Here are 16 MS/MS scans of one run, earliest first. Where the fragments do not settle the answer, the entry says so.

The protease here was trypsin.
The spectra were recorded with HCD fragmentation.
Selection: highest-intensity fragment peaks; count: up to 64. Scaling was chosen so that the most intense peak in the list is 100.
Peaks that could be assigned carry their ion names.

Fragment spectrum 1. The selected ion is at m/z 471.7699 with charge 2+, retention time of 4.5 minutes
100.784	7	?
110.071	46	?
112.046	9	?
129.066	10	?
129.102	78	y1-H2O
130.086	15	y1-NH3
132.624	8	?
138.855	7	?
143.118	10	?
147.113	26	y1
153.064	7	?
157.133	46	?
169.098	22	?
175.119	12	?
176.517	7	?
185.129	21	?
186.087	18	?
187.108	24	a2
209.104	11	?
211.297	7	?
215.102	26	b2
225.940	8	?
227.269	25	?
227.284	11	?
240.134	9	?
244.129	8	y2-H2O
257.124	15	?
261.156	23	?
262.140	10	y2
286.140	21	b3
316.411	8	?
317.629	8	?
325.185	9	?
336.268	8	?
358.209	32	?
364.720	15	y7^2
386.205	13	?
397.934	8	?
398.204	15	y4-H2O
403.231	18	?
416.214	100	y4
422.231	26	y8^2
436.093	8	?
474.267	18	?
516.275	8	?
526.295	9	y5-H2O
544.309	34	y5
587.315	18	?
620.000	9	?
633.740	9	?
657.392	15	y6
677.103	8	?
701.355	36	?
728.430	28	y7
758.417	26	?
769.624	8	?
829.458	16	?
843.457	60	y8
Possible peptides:
  VDAIKPGDK: 90%
Calculated monoisotopic mass: 941.5182 Da | Peptide ends: one end was not made by the enzyme | Order taken from the database: P6-G7

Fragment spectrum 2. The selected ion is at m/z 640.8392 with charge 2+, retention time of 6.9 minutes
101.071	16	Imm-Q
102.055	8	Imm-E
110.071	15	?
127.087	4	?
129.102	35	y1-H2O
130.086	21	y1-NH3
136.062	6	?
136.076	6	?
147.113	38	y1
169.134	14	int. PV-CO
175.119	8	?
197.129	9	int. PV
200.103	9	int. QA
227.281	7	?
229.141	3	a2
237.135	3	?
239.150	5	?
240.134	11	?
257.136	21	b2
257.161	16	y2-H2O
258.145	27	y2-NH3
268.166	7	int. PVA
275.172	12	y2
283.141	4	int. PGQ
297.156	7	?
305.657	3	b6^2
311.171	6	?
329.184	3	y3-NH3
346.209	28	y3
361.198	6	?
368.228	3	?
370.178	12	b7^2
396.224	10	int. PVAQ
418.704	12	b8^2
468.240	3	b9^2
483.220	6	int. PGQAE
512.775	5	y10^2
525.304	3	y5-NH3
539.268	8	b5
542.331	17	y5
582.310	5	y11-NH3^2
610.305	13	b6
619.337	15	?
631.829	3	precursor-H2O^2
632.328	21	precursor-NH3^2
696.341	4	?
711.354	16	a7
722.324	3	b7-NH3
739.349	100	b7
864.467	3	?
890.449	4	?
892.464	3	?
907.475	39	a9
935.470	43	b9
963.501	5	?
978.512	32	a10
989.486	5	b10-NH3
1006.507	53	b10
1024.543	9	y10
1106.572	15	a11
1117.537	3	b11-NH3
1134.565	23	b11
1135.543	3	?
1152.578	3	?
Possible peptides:
  [+43.0058]-GRPGQAEPVAQK: 70%
  something unlisted: 30%

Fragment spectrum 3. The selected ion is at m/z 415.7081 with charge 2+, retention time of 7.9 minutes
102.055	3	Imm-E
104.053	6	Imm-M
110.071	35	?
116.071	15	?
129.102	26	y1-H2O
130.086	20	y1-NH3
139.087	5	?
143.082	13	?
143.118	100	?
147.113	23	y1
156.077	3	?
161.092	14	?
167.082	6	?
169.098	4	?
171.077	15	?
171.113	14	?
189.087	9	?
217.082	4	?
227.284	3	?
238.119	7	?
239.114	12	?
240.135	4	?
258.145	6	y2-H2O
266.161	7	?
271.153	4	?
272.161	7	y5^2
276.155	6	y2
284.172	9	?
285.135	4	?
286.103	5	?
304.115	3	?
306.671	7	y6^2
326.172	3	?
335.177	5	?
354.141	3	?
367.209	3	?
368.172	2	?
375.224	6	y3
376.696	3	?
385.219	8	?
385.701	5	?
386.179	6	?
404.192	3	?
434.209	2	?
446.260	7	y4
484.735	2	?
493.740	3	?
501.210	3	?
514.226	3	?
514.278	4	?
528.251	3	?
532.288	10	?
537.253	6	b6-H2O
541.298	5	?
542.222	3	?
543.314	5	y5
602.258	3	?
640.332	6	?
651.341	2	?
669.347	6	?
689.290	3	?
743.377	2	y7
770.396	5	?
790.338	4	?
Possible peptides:
  SMS[-18.0106]PAVEK: 85%
  something unlisted: 15%
Calculated monoisotopic mass: 829.4004 Da | Order taken from the database: none

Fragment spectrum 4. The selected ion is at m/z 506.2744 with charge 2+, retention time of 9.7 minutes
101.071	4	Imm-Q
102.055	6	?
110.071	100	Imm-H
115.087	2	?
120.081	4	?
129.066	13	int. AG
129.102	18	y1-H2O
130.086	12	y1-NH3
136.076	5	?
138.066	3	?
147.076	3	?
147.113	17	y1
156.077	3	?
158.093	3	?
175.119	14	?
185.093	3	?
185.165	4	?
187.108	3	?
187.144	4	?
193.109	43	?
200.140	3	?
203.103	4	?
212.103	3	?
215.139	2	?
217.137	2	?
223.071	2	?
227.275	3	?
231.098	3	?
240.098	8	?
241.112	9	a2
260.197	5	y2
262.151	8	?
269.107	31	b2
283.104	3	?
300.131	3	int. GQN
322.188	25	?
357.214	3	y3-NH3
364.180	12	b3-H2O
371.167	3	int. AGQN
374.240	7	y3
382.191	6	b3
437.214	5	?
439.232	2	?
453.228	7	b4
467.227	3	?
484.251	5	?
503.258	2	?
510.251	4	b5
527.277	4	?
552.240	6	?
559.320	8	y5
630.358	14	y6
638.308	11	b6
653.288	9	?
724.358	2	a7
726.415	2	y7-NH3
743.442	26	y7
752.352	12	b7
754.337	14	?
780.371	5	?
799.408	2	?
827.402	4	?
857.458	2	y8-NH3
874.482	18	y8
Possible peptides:
  HMLAGQNLK: 99%
Calculated monoisotopic mass: 1010.5331 Da | Peptide ends: one end was not made by the enzyme | Order taken from the database: none

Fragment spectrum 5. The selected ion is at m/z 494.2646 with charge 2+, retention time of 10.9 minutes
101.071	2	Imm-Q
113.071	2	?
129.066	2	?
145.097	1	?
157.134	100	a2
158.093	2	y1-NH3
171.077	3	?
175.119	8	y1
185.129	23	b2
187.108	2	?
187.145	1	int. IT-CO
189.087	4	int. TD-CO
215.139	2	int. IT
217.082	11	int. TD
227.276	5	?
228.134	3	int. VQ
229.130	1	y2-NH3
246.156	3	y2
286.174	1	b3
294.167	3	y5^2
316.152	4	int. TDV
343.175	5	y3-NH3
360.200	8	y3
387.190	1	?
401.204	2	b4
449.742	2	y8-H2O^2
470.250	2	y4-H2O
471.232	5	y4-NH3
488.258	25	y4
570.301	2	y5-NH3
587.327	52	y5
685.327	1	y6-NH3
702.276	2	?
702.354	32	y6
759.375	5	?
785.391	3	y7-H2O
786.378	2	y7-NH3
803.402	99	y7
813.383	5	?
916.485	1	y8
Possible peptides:
  AITDVQNAR: 99%
Calculated monoisotopic mass: 986.5145 Da | Peptide ends: one end was not made by the enzyme | Order taken from the database: none

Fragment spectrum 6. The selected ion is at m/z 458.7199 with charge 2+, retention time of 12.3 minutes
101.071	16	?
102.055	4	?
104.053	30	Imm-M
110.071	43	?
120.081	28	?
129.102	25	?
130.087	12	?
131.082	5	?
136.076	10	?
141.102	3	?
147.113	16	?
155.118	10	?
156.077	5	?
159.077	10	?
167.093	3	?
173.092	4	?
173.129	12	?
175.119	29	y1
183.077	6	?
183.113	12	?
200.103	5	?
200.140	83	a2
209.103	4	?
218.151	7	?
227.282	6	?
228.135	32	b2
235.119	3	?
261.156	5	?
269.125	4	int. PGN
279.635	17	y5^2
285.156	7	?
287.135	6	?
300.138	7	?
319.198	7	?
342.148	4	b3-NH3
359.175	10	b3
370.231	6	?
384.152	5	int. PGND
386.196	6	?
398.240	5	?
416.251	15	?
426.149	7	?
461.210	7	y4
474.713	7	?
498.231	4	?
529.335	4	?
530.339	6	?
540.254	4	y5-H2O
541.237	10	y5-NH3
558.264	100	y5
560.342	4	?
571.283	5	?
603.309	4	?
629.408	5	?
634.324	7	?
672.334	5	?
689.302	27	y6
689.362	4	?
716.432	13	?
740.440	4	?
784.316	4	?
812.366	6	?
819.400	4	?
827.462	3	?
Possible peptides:
  NLMPGNDR: 95%
Calculated monoisotopic mass: 915.4233 Da | Peptide ends: one end was not made by the enzyme | Order taken from the database: N1-L2, G5-D7

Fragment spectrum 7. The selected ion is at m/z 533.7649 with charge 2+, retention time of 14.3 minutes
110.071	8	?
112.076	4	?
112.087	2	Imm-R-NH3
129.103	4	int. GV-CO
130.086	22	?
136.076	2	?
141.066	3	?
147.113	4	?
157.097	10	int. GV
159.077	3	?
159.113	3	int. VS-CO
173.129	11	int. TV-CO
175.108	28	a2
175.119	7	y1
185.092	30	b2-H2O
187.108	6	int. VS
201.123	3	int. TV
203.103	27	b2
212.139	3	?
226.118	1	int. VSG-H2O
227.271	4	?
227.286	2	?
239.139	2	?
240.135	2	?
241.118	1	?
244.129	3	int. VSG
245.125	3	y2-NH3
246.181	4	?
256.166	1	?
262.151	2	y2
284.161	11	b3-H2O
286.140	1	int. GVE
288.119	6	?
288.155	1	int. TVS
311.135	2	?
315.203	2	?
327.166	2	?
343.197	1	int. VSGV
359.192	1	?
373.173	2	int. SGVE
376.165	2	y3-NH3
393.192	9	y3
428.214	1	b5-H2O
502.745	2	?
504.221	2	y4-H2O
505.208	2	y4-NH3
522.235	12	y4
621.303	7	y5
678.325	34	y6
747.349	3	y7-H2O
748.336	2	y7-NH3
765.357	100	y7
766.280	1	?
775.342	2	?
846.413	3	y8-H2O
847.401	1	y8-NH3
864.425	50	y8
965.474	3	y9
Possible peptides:
  TTVSGVEMSR: 99%
Calculated monoisotopic mass: 1065.5125 Da | Peptide ends: one end was not made by the enzyme | Order taken from the database: none

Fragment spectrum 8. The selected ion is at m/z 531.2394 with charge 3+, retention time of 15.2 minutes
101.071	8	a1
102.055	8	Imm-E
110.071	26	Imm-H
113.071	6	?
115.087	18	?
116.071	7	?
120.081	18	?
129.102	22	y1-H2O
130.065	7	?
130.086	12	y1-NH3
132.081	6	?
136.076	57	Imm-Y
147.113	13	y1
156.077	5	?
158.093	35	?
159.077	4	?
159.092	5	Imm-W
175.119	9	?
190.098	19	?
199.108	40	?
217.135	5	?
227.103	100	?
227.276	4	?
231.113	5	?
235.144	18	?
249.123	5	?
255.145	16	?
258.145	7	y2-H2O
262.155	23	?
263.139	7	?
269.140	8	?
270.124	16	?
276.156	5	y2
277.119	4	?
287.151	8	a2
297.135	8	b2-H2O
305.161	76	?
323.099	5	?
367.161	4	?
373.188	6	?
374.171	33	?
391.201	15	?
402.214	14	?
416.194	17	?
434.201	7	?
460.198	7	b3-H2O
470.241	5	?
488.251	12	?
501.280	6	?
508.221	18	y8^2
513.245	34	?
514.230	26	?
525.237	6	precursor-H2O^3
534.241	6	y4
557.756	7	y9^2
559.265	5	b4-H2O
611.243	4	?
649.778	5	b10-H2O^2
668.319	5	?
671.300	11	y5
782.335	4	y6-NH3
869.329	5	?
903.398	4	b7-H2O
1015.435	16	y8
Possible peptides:
  QWYVSEQHEEEK: 99%
Calculated monoisotopic mass: 1590.6951 Da | Peptide ends: one end was not made by the enzyme | Order taken from the database: Q1-Y3, S5-Q7

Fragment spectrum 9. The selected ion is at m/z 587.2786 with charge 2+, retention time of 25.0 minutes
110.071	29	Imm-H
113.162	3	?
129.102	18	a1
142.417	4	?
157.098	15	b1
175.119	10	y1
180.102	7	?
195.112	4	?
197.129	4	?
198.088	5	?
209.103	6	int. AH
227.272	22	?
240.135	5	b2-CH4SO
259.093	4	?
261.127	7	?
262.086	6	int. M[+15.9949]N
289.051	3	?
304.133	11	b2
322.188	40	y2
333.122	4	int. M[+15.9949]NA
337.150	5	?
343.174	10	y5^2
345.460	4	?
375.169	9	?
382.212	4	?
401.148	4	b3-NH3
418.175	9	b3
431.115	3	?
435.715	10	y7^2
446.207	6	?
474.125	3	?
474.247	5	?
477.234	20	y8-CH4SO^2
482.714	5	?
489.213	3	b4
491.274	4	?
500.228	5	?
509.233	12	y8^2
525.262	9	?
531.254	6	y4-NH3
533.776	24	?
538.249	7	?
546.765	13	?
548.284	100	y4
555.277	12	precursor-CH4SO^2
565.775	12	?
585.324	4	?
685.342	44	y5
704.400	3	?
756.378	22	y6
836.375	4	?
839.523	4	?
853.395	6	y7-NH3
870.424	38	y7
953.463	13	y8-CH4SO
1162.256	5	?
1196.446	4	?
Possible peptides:
  [+43.0058]-LM[+15.9949]NAHPEFR: 90%
Calculated monoisotopic mass: 1172.5397 Da | Order taken from the database: P6-E7

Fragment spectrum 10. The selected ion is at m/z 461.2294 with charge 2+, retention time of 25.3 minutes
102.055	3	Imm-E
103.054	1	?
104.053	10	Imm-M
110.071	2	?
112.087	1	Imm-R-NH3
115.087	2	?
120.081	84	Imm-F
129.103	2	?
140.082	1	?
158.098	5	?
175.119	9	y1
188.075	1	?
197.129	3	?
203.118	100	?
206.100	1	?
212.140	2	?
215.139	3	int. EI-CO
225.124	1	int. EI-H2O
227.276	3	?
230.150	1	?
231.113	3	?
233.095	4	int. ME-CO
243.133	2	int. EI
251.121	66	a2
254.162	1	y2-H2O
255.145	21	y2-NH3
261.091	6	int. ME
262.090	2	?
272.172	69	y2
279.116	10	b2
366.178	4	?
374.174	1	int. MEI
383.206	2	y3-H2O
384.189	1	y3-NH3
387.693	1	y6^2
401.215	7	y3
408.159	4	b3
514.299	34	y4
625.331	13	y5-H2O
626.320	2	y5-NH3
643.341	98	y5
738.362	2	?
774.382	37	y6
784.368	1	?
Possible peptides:
  FMEIEPR: 99%
Calculated monoisotopic mass: 920.4426 Da | Peptide ends: one end was not made by the enzyme | Order taken from the database: none

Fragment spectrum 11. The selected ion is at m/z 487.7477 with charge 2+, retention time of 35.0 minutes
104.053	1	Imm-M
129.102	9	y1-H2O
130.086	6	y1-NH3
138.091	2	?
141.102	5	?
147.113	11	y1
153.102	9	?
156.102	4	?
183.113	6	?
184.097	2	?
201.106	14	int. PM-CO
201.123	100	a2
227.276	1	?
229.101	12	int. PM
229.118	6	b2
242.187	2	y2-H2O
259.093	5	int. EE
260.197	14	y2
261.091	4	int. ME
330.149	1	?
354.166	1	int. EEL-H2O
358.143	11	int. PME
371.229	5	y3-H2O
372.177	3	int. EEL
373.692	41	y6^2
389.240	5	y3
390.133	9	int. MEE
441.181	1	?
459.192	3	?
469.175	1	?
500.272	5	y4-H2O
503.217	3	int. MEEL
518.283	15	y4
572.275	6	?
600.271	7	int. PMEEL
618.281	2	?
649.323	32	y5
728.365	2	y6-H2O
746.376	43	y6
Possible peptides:
  DLPMEELK: 99%
Calculated monoisotopic mass: 973.4790 Da | Peptide ends: one end was not made by the enzyme | Order taken from the database: D1-L2

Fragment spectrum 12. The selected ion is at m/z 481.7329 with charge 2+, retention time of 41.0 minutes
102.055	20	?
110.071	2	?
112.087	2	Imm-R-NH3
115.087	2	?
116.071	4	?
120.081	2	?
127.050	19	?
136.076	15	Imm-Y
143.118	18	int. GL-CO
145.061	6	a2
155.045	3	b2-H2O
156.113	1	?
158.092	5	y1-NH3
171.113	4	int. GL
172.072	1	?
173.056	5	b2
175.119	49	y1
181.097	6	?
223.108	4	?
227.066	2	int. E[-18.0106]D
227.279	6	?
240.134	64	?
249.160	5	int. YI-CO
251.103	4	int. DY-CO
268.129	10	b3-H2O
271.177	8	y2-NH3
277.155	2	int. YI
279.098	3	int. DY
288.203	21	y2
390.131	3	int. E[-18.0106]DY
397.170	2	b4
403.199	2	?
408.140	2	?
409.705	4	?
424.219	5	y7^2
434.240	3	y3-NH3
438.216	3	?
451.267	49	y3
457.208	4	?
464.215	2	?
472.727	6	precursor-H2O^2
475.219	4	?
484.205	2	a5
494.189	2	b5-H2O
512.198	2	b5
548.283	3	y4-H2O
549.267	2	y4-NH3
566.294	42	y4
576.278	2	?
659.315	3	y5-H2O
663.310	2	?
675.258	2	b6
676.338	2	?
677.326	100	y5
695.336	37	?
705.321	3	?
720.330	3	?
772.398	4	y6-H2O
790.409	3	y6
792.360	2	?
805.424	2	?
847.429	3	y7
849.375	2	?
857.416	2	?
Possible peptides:
  DGLE[-18.0106]DYIR: 85%
  something unlisted: 15%
Calculated monoisotopic mass: 961.4505 Da | Order taken from the database: none

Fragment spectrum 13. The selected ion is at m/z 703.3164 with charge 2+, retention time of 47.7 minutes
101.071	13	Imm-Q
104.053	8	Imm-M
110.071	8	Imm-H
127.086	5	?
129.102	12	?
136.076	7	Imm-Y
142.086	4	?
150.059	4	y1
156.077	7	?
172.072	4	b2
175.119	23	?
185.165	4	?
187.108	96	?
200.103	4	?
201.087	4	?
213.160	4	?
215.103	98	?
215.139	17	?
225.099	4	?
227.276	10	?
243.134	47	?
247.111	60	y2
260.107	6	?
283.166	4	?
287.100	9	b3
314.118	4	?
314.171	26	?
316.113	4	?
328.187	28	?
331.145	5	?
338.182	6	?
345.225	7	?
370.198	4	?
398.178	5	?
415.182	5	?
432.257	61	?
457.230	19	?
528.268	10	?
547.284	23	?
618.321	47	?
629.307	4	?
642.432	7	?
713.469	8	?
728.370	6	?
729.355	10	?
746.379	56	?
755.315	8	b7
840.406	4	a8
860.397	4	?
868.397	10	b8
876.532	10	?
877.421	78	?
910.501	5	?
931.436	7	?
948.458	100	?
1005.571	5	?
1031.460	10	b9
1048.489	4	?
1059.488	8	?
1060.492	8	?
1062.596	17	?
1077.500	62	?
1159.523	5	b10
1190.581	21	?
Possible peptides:
  GNDMISHLYQPM: 65%
  something unlisted: 35%

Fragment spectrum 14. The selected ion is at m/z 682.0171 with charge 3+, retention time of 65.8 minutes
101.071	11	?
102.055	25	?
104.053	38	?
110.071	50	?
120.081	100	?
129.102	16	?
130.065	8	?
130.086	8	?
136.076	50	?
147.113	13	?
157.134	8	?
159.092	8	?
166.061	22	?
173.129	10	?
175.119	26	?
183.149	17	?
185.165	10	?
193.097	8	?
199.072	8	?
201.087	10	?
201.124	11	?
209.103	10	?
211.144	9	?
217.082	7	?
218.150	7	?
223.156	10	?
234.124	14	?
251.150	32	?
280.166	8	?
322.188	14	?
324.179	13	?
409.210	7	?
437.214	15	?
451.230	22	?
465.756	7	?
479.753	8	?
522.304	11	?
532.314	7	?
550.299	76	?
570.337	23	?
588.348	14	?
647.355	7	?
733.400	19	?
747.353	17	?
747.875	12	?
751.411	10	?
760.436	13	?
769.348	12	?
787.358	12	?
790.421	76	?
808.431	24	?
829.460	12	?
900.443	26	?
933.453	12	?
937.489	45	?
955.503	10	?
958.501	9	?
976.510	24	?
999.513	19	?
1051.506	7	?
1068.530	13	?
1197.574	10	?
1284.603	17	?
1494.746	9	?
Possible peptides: no peptide assigned

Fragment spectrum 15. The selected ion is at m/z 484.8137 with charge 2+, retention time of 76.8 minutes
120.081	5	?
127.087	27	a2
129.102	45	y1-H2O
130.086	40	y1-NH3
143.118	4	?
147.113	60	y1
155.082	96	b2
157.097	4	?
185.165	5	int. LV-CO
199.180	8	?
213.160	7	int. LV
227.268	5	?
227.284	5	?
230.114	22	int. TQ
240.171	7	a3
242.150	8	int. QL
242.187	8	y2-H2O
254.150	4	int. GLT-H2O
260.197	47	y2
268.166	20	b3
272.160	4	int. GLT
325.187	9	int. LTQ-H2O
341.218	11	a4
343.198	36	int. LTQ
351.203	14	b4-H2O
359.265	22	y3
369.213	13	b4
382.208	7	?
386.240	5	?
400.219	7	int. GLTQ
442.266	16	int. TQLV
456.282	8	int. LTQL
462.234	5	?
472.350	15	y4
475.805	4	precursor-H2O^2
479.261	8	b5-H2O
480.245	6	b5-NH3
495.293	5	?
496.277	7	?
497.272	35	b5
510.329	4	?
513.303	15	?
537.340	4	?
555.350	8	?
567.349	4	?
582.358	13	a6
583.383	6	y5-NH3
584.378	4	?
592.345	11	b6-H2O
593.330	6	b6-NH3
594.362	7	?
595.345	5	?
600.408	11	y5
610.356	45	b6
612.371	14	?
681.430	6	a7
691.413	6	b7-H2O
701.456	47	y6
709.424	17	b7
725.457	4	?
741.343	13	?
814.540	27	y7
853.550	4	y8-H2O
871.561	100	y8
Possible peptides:
  PGLTQLVLK: 99%
Calculated monoisotopic mass: 967.6066 Da | Peptide ends: one end was not made by the enzyme | Order taken from the database: none

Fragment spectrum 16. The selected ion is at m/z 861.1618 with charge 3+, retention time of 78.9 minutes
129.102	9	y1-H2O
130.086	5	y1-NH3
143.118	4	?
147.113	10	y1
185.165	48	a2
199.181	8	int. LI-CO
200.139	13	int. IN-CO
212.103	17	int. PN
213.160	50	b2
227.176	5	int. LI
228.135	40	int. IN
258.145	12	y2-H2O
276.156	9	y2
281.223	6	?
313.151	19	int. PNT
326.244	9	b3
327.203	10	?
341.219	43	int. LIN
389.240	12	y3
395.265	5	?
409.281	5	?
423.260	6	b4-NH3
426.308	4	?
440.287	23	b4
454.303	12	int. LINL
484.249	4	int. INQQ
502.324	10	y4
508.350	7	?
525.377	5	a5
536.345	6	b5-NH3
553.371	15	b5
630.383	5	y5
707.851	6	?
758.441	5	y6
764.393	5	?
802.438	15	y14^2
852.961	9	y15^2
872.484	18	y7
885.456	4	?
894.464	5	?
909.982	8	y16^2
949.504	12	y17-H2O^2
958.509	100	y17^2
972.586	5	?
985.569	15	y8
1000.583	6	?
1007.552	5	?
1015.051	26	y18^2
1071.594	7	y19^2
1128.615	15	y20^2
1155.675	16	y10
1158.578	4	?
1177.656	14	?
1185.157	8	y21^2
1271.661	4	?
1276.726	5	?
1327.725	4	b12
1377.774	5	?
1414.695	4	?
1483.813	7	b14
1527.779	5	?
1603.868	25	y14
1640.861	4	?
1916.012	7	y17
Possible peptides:
  VLINLLPNTPETVGIINQQLLEK, carrying a sodium ion in place of a proton (+21.982 Da) at an undetermined site: 90%